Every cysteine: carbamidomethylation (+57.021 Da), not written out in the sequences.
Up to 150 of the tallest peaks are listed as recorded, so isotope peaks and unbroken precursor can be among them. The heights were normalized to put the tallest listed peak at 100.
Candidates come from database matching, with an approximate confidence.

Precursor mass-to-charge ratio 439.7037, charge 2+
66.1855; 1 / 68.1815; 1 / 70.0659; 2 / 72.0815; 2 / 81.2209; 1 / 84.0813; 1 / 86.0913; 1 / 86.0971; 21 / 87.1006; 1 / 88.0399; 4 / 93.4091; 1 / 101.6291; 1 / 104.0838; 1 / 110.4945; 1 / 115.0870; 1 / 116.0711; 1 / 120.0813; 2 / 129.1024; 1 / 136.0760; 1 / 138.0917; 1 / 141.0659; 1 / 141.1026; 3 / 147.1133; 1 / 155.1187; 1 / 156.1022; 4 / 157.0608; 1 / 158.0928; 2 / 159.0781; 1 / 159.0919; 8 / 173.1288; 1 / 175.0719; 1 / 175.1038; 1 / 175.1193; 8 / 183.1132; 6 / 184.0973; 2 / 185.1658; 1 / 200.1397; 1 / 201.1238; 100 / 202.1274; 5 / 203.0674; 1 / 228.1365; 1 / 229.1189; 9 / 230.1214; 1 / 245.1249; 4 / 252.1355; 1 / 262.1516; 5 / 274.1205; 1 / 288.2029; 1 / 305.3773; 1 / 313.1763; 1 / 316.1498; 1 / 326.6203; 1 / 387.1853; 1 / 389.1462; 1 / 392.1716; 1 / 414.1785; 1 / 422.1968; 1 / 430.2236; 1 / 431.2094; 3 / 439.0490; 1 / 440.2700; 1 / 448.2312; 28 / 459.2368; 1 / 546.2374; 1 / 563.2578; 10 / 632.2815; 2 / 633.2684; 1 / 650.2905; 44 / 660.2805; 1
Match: DLSDWSR [confident]
Chemical formula: C37H55N11O14
Monoisotopic mass: 877.3930 Da
Precursor error: -0.2 ppm
Explained intensity: 86%
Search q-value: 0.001
Order not shown by the fragments: D1-L2
Fragment assignments:
y1 175.12
y2 262.15
y3 448.23
y4 563.26
y5 650.29
b2 229.12
b3 316.15
y1-NH3 158.09
y2-NH3 245.12
y3-H2O 430.22
y3-NH3 431.21
y4-NH3 546.24
y5-H2O 632.28
y5-NH3 633.27
a1 88.04
a2 201.12
int. SD-CO 175.07
int. SD 203.07
int. WS 274.12
int. SDW 389.15
immonium L/I 86.10
immonium W 159.09
immonium L/I isotope 87.10
a2 isotope 202.13
b2 isotope 230.12

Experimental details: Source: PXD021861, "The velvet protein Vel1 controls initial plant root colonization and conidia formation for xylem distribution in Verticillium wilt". Species: Verticillium dahliae JR2. Conditions of this sample: strain: JR2; material: mycelium; medium: potato dextrose medium; time: 72 h growth; extract: GFP-Trap affinity pull-down. The digestion used trypsin. The mass spectrometer was Q Exactive HF. Fragments with a clear isotope pattern were recalculated as singly charged ions.